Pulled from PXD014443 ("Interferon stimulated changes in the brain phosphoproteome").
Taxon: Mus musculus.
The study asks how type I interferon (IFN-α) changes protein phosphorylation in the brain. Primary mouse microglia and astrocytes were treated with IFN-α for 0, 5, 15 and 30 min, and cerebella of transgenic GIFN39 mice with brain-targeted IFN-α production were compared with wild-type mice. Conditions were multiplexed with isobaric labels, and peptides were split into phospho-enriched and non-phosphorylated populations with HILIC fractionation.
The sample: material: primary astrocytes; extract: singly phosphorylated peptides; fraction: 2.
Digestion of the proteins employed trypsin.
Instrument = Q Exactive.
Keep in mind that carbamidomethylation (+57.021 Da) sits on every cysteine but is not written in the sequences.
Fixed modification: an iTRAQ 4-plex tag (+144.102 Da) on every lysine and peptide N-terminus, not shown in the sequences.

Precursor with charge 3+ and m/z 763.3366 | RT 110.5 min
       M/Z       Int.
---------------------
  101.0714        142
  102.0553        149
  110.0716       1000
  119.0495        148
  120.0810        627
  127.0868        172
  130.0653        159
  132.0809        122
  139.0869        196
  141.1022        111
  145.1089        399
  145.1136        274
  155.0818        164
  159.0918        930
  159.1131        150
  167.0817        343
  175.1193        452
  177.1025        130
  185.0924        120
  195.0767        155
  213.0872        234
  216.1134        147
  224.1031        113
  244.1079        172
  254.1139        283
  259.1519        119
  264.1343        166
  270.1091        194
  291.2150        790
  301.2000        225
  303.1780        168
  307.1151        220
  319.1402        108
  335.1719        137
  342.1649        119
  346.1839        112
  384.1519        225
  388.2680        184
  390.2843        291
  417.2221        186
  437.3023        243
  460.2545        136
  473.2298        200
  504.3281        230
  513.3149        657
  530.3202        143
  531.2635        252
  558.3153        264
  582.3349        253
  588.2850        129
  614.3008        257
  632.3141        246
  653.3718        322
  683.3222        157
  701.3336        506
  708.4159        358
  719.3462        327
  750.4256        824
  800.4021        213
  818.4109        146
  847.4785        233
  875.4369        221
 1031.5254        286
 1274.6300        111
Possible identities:
1) NSAGGTSVGWDS[Phospho]PPAS[Phospho]PLQR - 0.99
Modifications: phosphorylation on S12 and phosphorylation on S16
Monoisotopic mass: 2286.9793 Da
Precursor mass error: +3.8 ppm
Intensity explained: 43%
Observed mass: 2286.988 Da
Residues whose order the peaks leave open: W10-S12, P13-S16, P17-L18
Peak labels:
Imm-W: 159.0918
y7-98: 750.4256
y4: 513.3149
b7-18: 701.3336
y1: 175.1193
cleaved tag: 145.1089
b7: 719.3462
y6-98: 653.3718
b6-18: 614.3008
y5-98: 582.3349
b5: 531.2635
b6: 632.3141
y8-98: 847.4785
b9: 875.4369
b8-18: 800.4021
y8^2: 473.2298
b3: 417.2221
y2: 303.1780
b8: 818.4109
Imm-Q: 101.0714
b1: 259.1519
b2: 346.1839